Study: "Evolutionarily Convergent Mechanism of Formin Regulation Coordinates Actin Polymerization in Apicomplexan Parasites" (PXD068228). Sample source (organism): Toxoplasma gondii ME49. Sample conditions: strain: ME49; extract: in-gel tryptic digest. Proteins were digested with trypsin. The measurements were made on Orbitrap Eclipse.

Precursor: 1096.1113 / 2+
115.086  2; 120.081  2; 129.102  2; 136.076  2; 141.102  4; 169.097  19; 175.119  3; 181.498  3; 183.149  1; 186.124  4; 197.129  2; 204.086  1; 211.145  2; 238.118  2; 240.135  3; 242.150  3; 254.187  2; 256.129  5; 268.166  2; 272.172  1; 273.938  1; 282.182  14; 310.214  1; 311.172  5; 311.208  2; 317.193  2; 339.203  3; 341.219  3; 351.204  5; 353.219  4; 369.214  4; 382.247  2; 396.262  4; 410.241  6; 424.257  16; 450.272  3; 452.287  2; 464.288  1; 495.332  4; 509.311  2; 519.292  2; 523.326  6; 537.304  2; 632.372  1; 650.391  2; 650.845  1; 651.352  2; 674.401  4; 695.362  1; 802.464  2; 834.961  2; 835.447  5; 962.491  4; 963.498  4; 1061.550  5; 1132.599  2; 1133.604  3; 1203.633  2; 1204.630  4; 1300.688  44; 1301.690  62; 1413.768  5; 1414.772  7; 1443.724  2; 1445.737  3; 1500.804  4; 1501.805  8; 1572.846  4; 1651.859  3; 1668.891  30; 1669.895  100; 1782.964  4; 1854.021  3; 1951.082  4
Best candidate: AAVPALPASLPAAVC[Carbamidomethyl]QPFLAAR
Conf.: confident, 99%
Formula: C100H163N27O26S
Precursor mass error: +4.4 ppm
Matched intensity: 53%
Cleavages seen: 15 of 21
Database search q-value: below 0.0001
From protein: Homeodomain-like domain protein (TGME49_233160, A0A125YTX0)
Organism: Toxoplasma gondii
Assignments: 115.086 [a2], 120.081 [imm. F], 175.119 [y1], 238.118 [internal-PAS-H2O], 240.135 [internal-PAA], 242.150 [b3], 256.129 [internal-PAS], 268.166 [internal-AVP], 282.182 [internal-PAL], 311.208 [a4], 317.193 [y3], 339.203 [b4], 353.219 [internal-ALPA], 369.214 [internal-LPAS], 382.247 [a5], 410.241 [b5], 450.272 [internal-PALPA], 495.332 [a6], 523.326 [b6], 537.304 [internal-PALPAS], 650.845 [y12^2+], 651.352 [y12^2+ isotope], 674.401 [y6], 802.464 [y7], 962.491 [y8], 963.498 [y8 isotope], 1061.550 [y9], 1132.599 [y10], 1133.604 [y10 isotope], 1203.633 [y11], 1300.688 [y12], 1301.690 [y12 isotope], 1413.768 [y13], 1414.772 [y13 isotope], 1500.804 [y14], 1651.859 [y16-NH3], 1668.891 [y16]